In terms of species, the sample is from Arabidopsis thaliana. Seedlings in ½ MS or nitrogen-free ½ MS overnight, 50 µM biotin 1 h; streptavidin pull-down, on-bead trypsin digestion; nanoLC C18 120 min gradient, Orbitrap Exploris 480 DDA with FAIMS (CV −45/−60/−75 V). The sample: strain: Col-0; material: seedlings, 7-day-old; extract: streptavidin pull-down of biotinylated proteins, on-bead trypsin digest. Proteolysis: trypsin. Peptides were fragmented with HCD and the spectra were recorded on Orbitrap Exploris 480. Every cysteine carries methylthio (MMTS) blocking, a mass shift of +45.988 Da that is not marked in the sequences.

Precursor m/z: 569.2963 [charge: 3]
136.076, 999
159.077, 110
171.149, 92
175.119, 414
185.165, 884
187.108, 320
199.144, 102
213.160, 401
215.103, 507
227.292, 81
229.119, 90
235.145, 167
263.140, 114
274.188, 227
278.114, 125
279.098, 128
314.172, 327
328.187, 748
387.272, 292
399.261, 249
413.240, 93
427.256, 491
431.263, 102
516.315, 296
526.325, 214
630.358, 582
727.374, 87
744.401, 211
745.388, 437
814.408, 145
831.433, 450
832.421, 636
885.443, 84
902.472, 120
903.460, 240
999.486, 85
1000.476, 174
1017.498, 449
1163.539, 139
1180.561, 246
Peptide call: VLDVVYN(deam)ASNNELVR
Probability: 0.65
Runners-up: VLDVVYNASN(deam)NELVR [0.30]
Protein match: Small ribosomal subunit protein eS8z (RPS8A, Q93VG5) | Species: Arabidopsis thaliana | Neutral mass: 1704.867 Da
Peak identities under the best match:
136.076, 999 <immonium Y>
159.077, 110 <int. AS>
171.149, 92 <int. VV-CO>
175.119, 414 <y1>
185.165, 884 <a2>
187.108, 320 <int. DV-CO>
199.144, 102 <int. VV>
213.160, 401 <b2>
215.103, 507 <int. DV>
227.292, 81 <?>
229.119, 90 <int. LD>
235.145, 167 <int. VY-CO>
263.140, 114 <int. VY>
274.188, 227 <y2>
278.114, 125 <?>
279.098, 128 <int. YN(deam)>
314.172, 327 <int. DVV>
328.187, 748 <b3>
387.272, 292 <y3>
399.261, 249 <a4>
413.240, 93 <?>
427.256, 491 <b4>
431.263, 102 <?>
516.315, 296 <y4>
526.325, 214 <b5>
630.358, 582 <y5>
727.374, 87 <y6-NH3>
744.401, 211 <y6>
745.388, 437 <?>
814.408, 145 <y7-NH3>
831.433, 450 <y7>
832.421, 636 <?>
885.443, 84 <y8-NH3>
902.472, 120 <y8>
903.460, 240 <?>
999.486, 85 <y9-H2O>
1000.476, 174 <y9-NH3>
1017.498, 449 <y9>
1163.539, 139 <y10-NH3>
1180.561, 246 <y10>